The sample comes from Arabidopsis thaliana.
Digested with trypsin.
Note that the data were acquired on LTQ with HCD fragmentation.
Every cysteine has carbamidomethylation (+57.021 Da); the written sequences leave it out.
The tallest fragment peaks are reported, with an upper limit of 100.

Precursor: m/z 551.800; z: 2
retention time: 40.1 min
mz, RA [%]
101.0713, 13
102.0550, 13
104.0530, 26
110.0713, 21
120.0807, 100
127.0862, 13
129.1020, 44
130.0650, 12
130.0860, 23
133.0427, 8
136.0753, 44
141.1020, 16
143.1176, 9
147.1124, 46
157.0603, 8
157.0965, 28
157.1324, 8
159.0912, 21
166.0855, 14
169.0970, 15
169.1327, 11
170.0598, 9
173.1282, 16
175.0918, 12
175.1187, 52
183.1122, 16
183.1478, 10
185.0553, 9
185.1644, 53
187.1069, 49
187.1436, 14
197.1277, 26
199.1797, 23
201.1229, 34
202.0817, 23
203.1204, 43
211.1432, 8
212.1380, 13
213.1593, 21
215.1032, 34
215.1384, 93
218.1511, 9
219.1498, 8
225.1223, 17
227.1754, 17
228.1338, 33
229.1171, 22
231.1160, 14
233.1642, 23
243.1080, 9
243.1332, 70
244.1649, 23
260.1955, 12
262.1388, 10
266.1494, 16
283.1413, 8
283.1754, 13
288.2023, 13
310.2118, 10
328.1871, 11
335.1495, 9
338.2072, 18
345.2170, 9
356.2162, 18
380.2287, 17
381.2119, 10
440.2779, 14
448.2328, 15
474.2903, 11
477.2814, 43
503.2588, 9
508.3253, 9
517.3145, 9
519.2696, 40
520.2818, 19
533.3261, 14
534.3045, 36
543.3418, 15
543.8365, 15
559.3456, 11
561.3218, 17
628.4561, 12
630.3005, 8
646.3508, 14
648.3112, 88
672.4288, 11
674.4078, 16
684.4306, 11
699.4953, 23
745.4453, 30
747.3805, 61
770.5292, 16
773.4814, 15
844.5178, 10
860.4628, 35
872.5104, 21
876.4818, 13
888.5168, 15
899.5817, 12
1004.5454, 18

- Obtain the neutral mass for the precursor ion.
  The value is 1101.585 Da, the product of (m/z − 1.00728) and 2.

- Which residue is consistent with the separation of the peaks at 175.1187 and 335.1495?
  The match is cysteine (C) with carbamidomethylation: gap 160.0308, residue mass 160.0306.

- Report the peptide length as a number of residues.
  9 amino acid residues.

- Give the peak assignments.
  * 175.1187 = y(1) +R
* 335.1495 = y(2) +C
* 448.2328 = y(3) +L
* 519.2696 = y(4) +A
* 648.3112 = y(5) +E
* 747.3805 = y(6) +V
* 860.4628 = y(7) +L
* 243.1332 = b(2) +EL
* 356.2162 = b(3) +L
* 630.3005 = y(5)-H2O
* 225.1223 = b(2)-H2O
* 338.2072 = b(3)-H2O
* 102.0550 = a(1)
* 215.1384 = a(2)
* 133.0427 = imm(C(cam))

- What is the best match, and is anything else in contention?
  ELLVEALCR - 99%

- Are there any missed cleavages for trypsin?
  No site was missed.

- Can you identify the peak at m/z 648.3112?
  The peak at m/z 648.3112 is y(5): the last 5 residues (EALCR), charge 1+.

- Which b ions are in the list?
  b2 and b3.

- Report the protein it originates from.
  Transcription elongation factor TFIIS (TFIIS, Q9ZVH8), residues 216 to 224; the same sequence is also encoded elsewhere (other genes: 2).